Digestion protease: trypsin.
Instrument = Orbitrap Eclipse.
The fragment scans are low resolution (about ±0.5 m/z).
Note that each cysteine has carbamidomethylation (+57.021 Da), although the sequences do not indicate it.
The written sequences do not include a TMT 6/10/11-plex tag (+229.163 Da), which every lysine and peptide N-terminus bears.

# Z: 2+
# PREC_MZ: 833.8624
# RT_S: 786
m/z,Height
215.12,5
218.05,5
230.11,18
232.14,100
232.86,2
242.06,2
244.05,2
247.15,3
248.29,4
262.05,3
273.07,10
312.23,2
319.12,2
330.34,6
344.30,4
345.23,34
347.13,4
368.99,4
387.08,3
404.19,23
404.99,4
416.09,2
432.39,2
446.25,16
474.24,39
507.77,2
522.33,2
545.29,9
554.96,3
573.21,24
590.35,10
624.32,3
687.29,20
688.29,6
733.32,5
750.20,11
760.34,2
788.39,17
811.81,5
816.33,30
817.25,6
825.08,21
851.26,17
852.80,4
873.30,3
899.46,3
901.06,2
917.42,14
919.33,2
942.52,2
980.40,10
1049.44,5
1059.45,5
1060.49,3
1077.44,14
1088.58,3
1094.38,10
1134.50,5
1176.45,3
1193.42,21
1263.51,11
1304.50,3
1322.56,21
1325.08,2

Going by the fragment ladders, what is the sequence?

The precursor, m/z 833.8624 with charge state 2+, has neutral mass 1665.710 Da.

For the y series, read from the C-terminus and start from water plus a proton (19.018):
y2 232.14: +213.12 = a gap consistent with G + R, or N + V
y3 347.13: +114.99 = D
y4 404.19: +57.06 = G
y 590.35: +186.16 = a gap consistent with W, or A + D, or E + G, or S + V
y 750.20: +159.85 = C(+57.02)
y 851.26: +101.06 = T
y 980.40: +129.14 = E
y 1094.38: +113.98 = N
y 1193.42: +99.04 = V
y 1322.56: +129.14 = E
The gap from the last y ion to the whole peptide (MH+) is 344.16, which corresponds to D with the terminal +229.16

Starting from a proton (1.007), the b series reads from the N-terminus:
b1 345.23: +344.22 = D with the terminal +229.16
b2 474.24: +129.01 = E
b4 687.29: +213.05 = a gap consistent with G + R, or N + V
b5 816.33: +129.04 = E
b6 917.42: +101.09 = T
b7 1077.44: +160.02 = C(+57.02)
b8 1134.50: +57.06 = G
b9 1263.51: +129.01 = E

What the steps support is DEVNETCGEGD<gap 213.12>; they leave the rest open.

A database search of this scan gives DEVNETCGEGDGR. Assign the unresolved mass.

213.12: GR, 213.123 by calculation
Total: 1665.710 Da calculated, 1665.710 Da from the precursor.

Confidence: 0.99
Explained peaks: 232.14 -> y2; 474.24 -> b2; 345.23 -> b1; 816.33 -> b5; 573.21 -> b3 or y6-NH3; 404.19 -> y4; 825.08 -> parent-H2O++; 1193.42 -> y11; 1322.56 -> y12; 687.29 -> b4; 788.39 -> a5; 851.26 -> y8; 446.25 -> a2; 917.42 -> b6; 1077.44 -> b7; 750.20 -> y7; 1263.51 -> b9; 1094.38 -> y10; 980.40 -> y9; 590.35 -> y6; 545.29 -> a3; 817.25 -> b5 isotope; 688.29 -> b4 isotope; 1134.50 -> b8; 1059.45 -> b7-H2O; 215.12 -> y2-NH3; 733.32 -> y7-NH3; 1049.44 -> a7; 347.13 -> y3; 387.08 -> y4-NH3; 1304.50 -> y12-H2O; 899.46 -> b6-H2O; 1176.45 -> y11-NH3